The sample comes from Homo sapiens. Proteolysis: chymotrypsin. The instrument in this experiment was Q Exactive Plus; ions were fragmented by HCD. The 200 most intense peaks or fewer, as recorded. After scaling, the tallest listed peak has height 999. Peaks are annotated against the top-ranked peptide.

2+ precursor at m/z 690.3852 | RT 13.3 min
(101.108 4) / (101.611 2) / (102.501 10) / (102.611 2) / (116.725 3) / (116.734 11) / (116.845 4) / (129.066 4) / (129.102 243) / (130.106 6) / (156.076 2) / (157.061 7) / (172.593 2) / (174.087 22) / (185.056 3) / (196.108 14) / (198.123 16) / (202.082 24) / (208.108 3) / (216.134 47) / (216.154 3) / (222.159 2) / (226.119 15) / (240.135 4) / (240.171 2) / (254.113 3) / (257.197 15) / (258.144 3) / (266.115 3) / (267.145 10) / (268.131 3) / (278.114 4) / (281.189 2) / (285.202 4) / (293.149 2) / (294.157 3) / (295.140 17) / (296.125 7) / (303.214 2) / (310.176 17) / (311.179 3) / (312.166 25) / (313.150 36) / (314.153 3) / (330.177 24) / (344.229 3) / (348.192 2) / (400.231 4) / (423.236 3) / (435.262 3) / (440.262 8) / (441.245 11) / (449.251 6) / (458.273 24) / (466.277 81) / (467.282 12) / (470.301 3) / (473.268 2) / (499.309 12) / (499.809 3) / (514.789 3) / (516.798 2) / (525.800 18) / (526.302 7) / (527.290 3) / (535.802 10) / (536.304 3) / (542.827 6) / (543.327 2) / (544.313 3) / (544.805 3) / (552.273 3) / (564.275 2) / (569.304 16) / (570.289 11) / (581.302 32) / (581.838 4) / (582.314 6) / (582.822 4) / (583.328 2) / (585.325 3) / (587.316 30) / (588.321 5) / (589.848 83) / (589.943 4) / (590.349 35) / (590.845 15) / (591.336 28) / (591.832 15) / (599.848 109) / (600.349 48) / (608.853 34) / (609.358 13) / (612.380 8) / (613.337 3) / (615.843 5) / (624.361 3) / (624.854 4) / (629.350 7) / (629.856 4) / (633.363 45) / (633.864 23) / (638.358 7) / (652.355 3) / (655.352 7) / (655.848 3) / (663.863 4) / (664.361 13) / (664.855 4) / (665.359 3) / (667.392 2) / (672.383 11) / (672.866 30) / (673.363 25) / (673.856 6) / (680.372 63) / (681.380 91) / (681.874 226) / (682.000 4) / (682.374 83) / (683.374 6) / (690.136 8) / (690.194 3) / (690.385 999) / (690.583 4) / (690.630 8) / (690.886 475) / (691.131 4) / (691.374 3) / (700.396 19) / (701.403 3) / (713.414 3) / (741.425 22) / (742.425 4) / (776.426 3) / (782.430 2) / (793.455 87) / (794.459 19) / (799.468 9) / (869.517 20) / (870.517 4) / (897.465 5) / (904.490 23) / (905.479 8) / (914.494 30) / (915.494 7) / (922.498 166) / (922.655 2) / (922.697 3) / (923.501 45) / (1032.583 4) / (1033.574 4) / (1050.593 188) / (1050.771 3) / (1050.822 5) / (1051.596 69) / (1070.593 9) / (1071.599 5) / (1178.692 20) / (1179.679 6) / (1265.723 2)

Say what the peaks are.
y(2) +KY 310.176
y(3) +R 466.277
y(4) +D 581.302
y(5) +V 680.372
y(6) +I 793.455
y(7) +E 922.498
y(8) +K 1050.593
y(8)++ 525.800
y(9) +K 1178.692
y(9)++ 589.848
y(10) +S 1265.723
y(10)++ 633.363
b(2) +NS 202.082
b(3) +K 330.177
b(4) +K 458.273
b(5) +E 587.316
b(6) +I 700.396
b(7) +V 799.468
b(8) +D 914.494
b(9) +R 1070.593
b(9)++ 535.802
b(10)++ +K 599.848
y(2)-NH3 293.149
y(3)-NH3 449.251
y(4)-NH3 564.275
y(6)-NH3 776.426
y(7)-H2O 904.490
y(7)-NH3 905.479
y(8)-H2O 1032.583
y(8)-NH3 1033.574
y(8)-H2O++ 516.798
y(10)-H2O++ 624.361
y(10)-NH3++ 624.854
b(2)-NH3 185.056
b(3)-H2O 312.166
b(3)-NH3 313.150
b(4)-H2O 440.262
b(4)-NH3 441.245
b(5)-H2O 569.304
b(5)-NH3 570.289
b(8)-NH3 897.465
b(9)-NH3++ 527.290
b(10)-NH3++ 591.336
a(2) 174.087
p-H2O++ 681.380
p-NH3++ 681.874
p++ 690.385
internal SK-H2O 198.123
internal SK 216.134
internal KE-H2O 240.135
internal KK 257.197
internal KE 258.144
internal RK 285.202
internal SKK 344.229
internal DRK 400.231
internal SKKE 473.268
imm. K 101.108
y(2) 13C 311.179
b(3)-NH3 13C 314.153
y(3) 13C 467.282
y(8)++ 13C 526.302
b(9)++ 13C 536.304
b(5) 13C 588.321
y(9)++ 13C 590.349
y(9)++ 13C2 590.845
b(10)++ 13C 600.349
y(10)++ 13C 633.864
p-NH3++ 13C 682.374
p++ 13C 690.886
b(6) 13C 701.403
y(6) 13C 794.459
b(8) 13C 915.494
y(7) 13C 923.501
y(8) 13C 1051.596
b(9) 13C 1071.599

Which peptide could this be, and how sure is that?
NSKKEIVDRKY
Conf.: very high

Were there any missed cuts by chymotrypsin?
There are none.

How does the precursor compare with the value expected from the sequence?
With a calculated m/z of 690.3857, the error comes to -0.7 ppm.

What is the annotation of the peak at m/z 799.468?
The ion b(7) gives the peak at m/z 799.468; it corresponds to the first 7 residues (NSKKEIV), charge 1+.

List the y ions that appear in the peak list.
y2, y3, y4, y5, y6, y7, y8, y9 and y10.